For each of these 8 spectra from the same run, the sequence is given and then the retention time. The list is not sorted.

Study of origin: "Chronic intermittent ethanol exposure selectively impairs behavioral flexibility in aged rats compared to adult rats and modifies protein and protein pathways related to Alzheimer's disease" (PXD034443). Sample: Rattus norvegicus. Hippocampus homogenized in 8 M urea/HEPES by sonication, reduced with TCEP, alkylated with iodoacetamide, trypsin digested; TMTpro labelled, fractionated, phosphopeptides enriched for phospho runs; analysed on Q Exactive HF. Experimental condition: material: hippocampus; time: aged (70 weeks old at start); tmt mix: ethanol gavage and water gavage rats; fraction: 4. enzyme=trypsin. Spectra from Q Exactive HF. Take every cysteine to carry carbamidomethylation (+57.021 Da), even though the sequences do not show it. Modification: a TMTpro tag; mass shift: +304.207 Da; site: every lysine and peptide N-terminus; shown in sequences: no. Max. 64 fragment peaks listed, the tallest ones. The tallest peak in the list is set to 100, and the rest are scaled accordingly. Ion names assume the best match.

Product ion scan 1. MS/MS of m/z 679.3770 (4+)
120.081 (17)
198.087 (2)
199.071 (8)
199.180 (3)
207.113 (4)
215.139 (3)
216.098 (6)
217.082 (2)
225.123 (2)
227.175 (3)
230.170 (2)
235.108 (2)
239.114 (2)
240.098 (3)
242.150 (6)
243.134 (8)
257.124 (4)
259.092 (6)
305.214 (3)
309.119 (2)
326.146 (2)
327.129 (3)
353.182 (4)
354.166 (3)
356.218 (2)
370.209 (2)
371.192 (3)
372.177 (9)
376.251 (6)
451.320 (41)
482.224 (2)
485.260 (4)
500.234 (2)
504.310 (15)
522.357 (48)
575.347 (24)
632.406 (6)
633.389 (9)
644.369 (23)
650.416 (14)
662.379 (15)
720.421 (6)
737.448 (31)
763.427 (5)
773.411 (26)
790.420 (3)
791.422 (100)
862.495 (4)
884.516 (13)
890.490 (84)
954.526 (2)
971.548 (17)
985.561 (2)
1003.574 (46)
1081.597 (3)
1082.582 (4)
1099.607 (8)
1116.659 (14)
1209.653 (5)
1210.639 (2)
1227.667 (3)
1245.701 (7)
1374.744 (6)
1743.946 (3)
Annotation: 791.422 is b5+; 890.490 is b6+; 522.357 is y2+; 1003.574 is b7+; 451.320 is y1+; 737.448 is y4+; 773.411 is b5-H2O+; 575.347 is b3+; 644.369 is b4-H2O+; 120.081 is Imm-F; 971.548 is y6+; 662.379 is b4+; 504.310 is b2+; 650.416 is y3+; 1116.659 is b8+; 884.516 is y5+; 633.389 is y3-NH3+; 372.177 is internal LEE; 1099.607 is y7+; 199.071 is internal SE-H2O; 243.134 is internal LE; 1245.701 is b9+; 216.098 is internal QS; 259.092 is internal EE; 376.251 is b1+; 720.421 is y4-NH3+; 632.406 is y3-H2O+; 1374.744 is b10+; 242.150 is internal LQ; 763.427 is a5+; 1209.653 is y8-H2O+; 862.495 is a6+; 485.260 is internal LLEE; 1082.582 is y7-NH3+; 353.182 is internal ELQ-H2O; 257.124 is internal QQ; 207.113 is internal SF-CO; 215.139 is internal LE-CO; 1081.597 is y7-H2O+; 354.166 is internal LEE-H2O; 199.180 is internal LL-CO; 227.175 is internal LL; 371.192 is internal ELQ; 1227.667 is y8+; 305.214 is intact tag; 1743.946 is b13+; 954.526 is y6-NH3+; 217.082 is internal SE; 225.123 is internal LE-H2O; 370.209 is internal LQQ; 356.218 is internal LLE; 985.561 is b7-H2O+; 500.234 is internal EELQ; 235.108 is internal SF; 1210.639 is y8-NH3+; 198.087 is internal QS-H2O
Likeliest peptide: AQASEVLLEELQQSFSQAK [almost certain]
RT (min): 99.9

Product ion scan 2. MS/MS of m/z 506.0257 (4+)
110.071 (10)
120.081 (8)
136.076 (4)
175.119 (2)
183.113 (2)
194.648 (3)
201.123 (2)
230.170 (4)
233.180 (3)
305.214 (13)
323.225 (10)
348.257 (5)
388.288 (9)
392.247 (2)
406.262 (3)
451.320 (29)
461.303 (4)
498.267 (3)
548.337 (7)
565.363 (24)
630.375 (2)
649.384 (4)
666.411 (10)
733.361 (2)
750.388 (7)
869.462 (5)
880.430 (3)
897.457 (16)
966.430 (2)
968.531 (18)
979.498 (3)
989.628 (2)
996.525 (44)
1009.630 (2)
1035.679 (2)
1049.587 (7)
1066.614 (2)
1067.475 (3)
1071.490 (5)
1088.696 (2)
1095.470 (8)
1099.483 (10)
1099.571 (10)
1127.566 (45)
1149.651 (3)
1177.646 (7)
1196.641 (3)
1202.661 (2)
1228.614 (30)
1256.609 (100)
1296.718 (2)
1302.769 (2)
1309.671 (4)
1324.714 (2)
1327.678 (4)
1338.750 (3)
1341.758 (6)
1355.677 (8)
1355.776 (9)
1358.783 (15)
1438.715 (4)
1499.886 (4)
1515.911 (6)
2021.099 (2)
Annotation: 1256.609 is b7+; 1127.566 is b6+; 996.525 is b5+; 1228.614 is a7+; 451.320 is y1+; 565.363 is y2+; 968.531 is a5+; 897.457 is b4+; 305.214 is intact tag; 666.411 is y3+; 1099.571 is a6+; 120.081 is Imm-F; 1355.677 is b8+; 548.337 is y2-NH3+; 750.388 is b3+; 869.462 is a4+; 649.384 is y3-NH3+; 1438.715 is b9-H2O+; 1327.678 is a8+; 880.430 is b4-NH3+; 979.498 is b5-NH3+; 733.361 is b3-NH3+; 183.113 is internal VT-H2O; 201.123 is internal VT
Likeliest peptide: RCEFVMEVTNK [almost certain]
RT (min): 53.9

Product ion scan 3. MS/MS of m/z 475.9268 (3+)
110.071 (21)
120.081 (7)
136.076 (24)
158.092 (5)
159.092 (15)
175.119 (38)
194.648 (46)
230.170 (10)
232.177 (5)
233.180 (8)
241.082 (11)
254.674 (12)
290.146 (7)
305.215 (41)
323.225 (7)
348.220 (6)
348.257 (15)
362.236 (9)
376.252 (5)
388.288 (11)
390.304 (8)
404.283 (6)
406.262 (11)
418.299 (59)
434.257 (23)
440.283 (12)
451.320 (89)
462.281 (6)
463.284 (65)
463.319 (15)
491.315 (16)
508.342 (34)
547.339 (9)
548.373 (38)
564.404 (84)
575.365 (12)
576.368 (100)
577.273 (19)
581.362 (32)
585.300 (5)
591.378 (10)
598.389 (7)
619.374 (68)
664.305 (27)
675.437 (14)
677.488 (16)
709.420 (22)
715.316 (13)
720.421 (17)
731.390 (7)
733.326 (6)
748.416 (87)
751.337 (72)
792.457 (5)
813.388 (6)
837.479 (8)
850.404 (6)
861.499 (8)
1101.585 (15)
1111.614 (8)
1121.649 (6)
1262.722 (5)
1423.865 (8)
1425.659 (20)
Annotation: 576.368 is b3+; 751.337 is y6+; 463.284 is b2+; 305.215 is intact tag; 175.119 is y1+; 548.373 is a3+; 664.305 is y5+; 577.273 is y4+; 159.092 is Imm-W; 675.437 is b4+; 406.262 is b1+; 290.146 is y2+; 850.404 is y7+; 733.326 is y6-H2O+; 158.092 is y1-NH3+
Likeliest peptide: TGLVSSTWDR [almost certain]
RT (min): 55.2

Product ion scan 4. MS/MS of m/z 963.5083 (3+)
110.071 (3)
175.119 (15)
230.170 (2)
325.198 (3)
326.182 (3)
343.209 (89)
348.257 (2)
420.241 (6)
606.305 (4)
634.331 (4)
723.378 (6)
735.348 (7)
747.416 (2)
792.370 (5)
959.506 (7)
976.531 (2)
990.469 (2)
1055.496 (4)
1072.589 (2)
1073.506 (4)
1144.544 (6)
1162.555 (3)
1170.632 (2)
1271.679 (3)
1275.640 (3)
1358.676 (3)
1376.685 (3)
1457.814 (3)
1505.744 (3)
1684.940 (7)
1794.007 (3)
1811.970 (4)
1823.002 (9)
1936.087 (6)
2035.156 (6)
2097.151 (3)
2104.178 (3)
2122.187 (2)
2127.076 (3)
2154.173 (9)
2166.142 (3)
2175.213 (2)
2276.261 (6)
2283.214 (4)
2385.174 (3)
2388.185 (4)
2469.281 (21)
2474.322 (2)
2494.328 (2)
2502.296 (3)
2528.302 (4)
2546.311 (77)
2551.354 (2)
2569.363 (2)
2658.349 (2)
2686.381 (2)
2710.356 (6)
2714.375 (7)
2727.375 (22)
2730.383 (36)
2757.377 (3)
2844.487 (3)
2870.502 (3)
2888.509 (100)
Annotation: 2888.509 is precursor+; 343.209 is y3+; 2546.311 is b21+; 2469.281 is y23+; 175.119 is y1+; 2154.173 is y20+; 735.348 is b4+; 959.506 is y9-NH3+; 420.241 is b1+; 1144.544 is b9-H2O+; 723.378 is y7+; 792.370 is b5+; 606.305 is b3+; 2283.214 is y21+; 2528.302 is b21-H2O+; 1073.506 is b8-H2O+; 634.331 is internal PRPPAD; 1376.685 is b11+; 1275.640 is b10+; 1162.555 is b9+; 2166.142 is b17+; 326.182 is y3-NH3+; 1358.676 is b11-H2O+; 1505.744 is b12-H2O+; 325.198 is y3-H2O+; 2097.151 is y19+; 1072.589 is y10-NH3+; 976.531 is y9+; 990.469 is b7+
Likeliest peptide: DGEEGPTTALTFLYLPRPPADPAR [almost certain]
RT (min): 87.5

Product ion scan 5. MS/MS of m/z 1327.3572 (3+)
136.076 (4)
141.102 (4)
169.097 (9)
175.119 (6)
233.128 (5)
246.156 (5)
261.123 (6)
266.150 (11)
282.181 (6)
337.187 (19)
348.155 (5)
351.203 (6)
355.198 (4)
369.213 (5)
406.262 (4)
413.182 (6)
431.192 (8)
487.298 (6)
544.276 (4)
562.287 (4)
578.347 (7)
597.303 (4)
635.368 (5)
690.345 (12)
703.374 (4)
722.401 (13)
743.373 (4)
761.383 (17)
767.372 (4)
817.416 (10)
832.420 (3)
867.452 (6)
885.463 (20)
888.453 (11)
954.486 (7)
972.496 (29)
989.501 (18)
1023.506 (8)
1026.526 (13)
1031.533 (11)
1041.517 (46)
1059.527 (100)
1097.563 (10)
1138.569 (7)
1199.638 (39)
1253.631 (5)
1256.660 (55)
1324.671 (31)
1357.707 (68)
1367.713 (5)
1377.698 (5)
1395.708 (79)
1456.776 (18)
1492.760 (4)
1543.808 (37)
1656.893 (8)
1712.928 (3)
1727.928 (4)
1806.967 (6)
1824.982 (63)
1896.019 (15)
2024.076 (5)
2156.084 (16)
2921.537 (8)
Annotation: 1059.527 is b8+; 1395.708 is b12+; 1357.707 is y13+; 1824.982 is y18+; 1256.660 is y12+; 1041.517 is b8-H2O+; 1199.638 is y11+; 1543.808 is y15+; 1324.671 is b11+; 972.496 is b7+; 885.463 is b6+; 337.187 is internal PPAA; 989.501 is y9+; 1456.776 is y14+; 2156.084 is b19+; 1896.019 is y19+; 722.401 is b5+; 690.345 is internal PYSTLQ; 1031.533 is a8+; 266.150 is internal PPA; 888.453 is y8+; 817.416 is y7+; 169.097 is internal PA; 1656.893 is y16+; 2921.537 is y29+; 1138.569 is b9-H2O+; 578.347 is b3+; 954.486 is b7-H2O+; 487.298 is y4+; 282.181 is internal PAL; 867.452 is b6-H2O+; 261.123 is internal PY; 1806.967 is y18-H2O+; 175.119 is y1+; 233.128 is internal PY-CO; 1367.713 is a12+; 1377.698 is b12-H2O+; 2024.076 is y20+; 369.213 is internal PALS; 1253.631 is b10+; 246.156 is y2+; 635.368 is b4+; 348.155 is internal PYS; 597.303 is internal PPAAPY; 355.198 is internal VTGP; 703.374 is y6+; 406.262 is b1+; 1492.760 is b13+; 141.102 is internal PA-CO; 562.287 is internal PYSTL; 136.076 is Imm-Y; 1727.928 is y17+
Likeliest peptide: TTAGSYSSPPAAPYSTLQAPALSVTGPITANSEQIAR [almost certain]
RT (min): 87.3

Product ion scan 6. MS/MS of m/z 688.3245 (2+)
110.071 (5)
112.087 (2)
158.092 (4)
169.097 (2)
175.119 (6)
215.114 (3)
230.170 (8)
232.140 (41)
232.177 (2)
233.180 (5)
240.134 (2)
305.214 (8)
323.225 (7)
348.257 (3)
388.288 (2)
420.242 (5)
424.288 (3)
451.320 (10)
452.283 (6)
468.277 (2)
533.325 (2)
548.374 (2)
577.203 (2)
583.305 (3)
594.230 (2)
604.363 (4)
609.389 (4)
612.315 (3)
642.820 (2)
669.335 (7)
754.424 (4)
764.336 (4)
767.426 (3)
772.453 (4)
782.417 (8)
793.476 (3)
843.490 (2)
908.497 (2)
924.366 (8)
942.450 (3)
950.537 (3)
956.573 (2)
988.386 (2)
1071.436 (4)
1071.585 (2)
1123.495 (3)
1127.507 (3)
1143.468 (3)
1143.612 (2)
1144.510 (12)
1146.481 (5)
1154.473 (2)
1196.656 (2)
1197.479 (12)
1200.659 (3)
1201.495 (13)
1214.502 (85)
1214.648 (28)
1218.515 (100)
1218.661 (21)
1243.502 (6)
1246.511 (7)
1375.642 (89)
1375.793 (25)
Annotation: 1375.642 is precursor+; 232.140 is y2+; 1144.510 is b7+; 305.214 is intact tag; 782.417 is b4+; 924.366 is y8+; 669.335 is b3+; 175.119 is y1+; 452.283 is b1+; 764.336 is y7+; 754.424 is a4+; 158.092 is y1-NH3+; 942.450 is b5+; 612.315 is b2+; 215.114 is y2-NH3+; 424.288 is a1+; 594.230 is y5+; 577.203 is y5-NH3+; 112.087 is Imm-R-NH3
Likeliest peptide: FCGICSDGR [almost certain]
RT (min): 45.4

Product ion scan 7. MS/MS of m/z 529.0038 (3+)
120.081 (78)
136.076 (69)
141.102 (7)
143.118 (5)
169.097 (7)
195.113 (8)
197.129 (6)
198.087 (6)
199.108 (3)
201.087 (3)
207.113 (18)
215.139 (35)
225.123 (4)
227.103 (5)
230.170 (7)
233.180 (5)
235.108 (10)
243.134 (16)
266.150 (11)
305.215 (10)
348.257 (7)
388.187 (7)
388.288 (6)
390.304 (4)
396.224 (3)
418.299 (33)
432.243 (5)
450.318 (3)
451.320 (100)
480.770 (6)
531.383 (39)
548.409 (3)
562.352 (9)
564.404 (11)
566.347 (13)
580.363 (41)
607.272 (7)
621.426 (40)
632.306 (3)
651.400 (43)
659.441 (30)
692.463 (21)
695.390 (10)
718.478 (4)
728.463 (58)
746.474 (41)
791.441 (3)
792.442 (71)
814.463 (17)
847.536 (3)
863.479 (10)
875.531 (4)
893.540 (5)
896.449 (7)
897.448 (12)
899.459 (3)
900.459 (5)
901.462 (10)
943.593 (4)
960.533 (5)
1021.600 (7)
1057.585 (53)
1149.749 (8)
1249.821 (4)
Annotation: 451.320 is y1+; 120.081 is Imm-F; 728.463 is b4-H2O+; 746.474 is b4+; 621.426 is y3+; 531.383 is b2+; 418.299 is b1+; 659.441 is b3+; 692.463 is y4+; 207.113 is internal SF-CO; 564.404 is y2+; 305.215 is intact tag; 235.108 is internal SF; 1021.600 is b7+; 893.540 is b5+; 875.531 is b5-H2O+; 390.304 is a1+; 718.478 is a4+
Likeliest peptide: LLQSFAGLK [almost certain]
RT (min): 86.9

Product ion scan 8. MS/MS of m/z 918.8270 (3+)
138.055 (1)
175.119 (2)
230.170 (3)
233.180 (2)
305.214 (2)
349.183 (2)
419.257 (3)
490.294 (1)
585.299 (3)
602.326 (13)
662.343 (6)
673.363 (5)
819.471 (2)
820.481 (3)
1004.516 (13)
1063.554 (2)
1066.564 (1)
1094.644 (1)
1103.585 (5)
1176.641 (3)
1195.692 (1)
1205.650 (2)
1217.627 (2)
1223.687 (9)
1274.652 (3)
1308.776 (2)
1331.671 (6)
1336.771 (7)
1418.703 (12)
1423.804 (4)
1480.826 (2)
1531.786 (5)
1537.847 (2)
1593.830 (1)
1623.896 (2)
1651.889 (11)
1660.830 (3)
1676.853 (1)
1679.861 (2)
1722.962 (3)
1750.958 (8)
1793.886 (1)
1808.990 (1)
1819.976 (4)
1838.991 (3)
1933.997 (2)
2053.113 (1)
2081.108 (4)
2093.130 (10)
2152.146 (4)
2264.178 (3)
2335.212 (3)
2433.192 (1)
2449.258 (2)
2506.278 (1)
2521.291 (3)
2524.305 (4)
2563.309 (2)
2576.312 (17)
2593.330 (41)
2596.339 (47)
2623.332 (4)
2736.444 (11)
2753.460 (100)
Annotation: 602.326 is y6+; 1004.516 is y10+; 1418.703 is y15+; 1651.889 is b11+; 2093.130 is y18+; 1223.687 is b6+; 1750.958 is b12+; 1336.771 is b7+; 662.343 is b4+; 1331.671 is y14+; 1531.786 is y16+; 1103.585 is y11+; 673.363 is y7+; 1819.976 is b13-H2O+; 1423.804 is b8+; 1274.652 is y13+; 1722.962 is a12+; 419.257 is b1+; 585.299 is y6-NH3+; 1660.830 is y17+; 175.119 is y1+; 1217.627 is y12+; 1537.847 is b10+; 1480.826 is b9+; 2563.309 is b21-NH3+; 1308.776 is a7+; 349.183 is y3+; 305.214 is intact tag; 1623.896 is a11+; 490.294 is b2+; 1195.692 is a6+; 1094.644 is b5+
Likeliest peptide: NAGDKEISGGNVSPFAPGVSSR [almost certain]
RT (min): 54.8